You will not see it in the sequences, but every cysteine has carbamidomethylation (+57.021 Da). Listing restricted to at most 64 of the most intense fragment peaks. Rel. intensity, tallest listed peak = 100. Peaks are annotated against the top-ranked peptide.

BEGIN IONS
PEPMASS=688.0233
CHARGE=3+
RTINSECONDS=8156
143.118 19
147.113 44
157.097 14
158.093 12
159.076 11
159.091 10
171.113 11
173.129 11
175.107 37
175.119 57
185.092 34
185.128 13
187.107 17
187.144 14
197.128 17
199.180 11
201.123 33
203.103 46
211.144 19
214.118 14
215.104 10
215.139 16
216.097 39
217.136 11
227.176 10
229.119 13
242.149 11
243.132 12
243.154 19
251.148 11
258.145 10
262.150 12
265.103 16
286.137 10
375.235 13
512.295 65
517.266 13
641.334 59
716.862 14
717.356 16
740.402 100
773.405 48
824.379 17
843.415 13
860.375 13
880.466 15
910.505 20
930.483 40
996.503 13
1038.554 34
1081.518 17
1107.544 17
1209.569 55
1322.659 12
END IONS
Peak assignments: y1 = 175.119; y2 = 262.150; y3 = 375.235; y4 = 512.295; y5 = 641.334; y6 = 740.402; y8 = 910.505; y10 = 1038.554; y14^2 = 716.862; y15^2 = 773.405; y18^2 = 930.483; b2 = 203.103; b5 = 517.266; b8 = 824.379; b11 = 1081.518; b13 = 1209.569; b14 = 1322.659; y1-NH3 = 158.093; b2-H2O = 185.092; b3-H2O = 286.137; a2 = 175.107; int. LG-CO = 143.118; int. LG = 171.113; int. SL-CO = 173.129; int. SL = 201.123; int. NV = 214.118; int. TN = 216.097; int. VE = 229.119; int. LGA = 242.149; int. HL = 251.148; int. SLG = 258.145
Candidates, best first:
#1 TTTNVLGDSLGAGIVEHLSR with a sodium ion in place of a proton (+21.982 Da) (unlocalised)	0.90
Protein: Excitatory amino acid transporter 1 (Slc1a3, P56564)
Position in protein: 480-499
Precursor neutral mass: 2061.048 Da

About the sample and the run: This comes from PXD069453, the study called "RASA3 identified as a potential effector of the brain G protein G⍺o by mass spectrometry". Organism of origin: Mus musculus. Experimental condition: material: whole brain lysate immunoprecipitate; treatment: anti-Gαo IP, GTPγS; dose: 100 µM nucleotide; extract: gel plug in-gel tryptic digest. Protease used: trypsin. Recorded on Q Exactive Plus.